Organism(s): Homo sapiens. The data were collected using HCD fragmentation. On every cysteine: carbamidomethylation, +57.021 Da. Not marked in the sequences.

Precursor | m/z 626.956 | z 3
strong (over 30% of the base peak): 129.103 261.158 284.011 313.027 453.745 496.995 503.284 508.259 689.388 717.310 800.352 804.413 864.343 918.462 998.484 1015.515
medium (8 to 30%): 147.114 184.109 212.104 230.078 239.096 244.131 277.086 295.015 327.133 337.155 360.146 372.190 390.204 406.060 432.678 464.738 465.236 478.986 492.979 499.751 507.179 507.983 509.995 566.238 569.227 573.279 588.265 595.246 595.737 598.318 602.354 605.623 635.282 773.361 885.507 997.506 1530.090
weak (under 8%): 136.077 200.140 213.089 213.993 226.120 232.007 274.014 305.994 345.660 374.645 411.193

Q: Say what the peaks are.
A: 508.259 is y9++, 1015.515 is y9, 804.413 is y7, 503.284 is y4, 129.103 is y1-H2O, 717.310 is b6, 261.158 is y2, 800.352 is b7-CH4SO, 864.343 is b7, 689.388 is y6, 918.462 is y8, 998.484 is y9-NH3, 327.133 is int PND, 212.104 is int PN, 605.623 is parent-CH4SO+++, 372.190 is y3-H2O, 230.078 is b2, 147.114 is y1, 277.086 is int EM[Oxidation], 588.265 is b5, 997.506 is y9-H2O, 244.131 is y2-NH3, 390.204 is y3, 602.354 is y5, 499.751 is y9-NH3++, 595.737 is b10++, 507.179 is int TEEM[Oxidation], 432.678 is b7++, 184.109 is int PN-CO

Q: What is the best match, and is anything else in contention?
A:
  NDKTEEM[Oxidation]PNDSVLENK, 99%

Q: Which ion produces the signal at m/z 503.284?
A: Assignment for m/z 503.284: y4, i.e. the last 4 residues (LENK), charge 1+.

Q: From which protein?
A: Nuclear autoantigenic sperm protein (NASP, P49321), residues 487 to 502.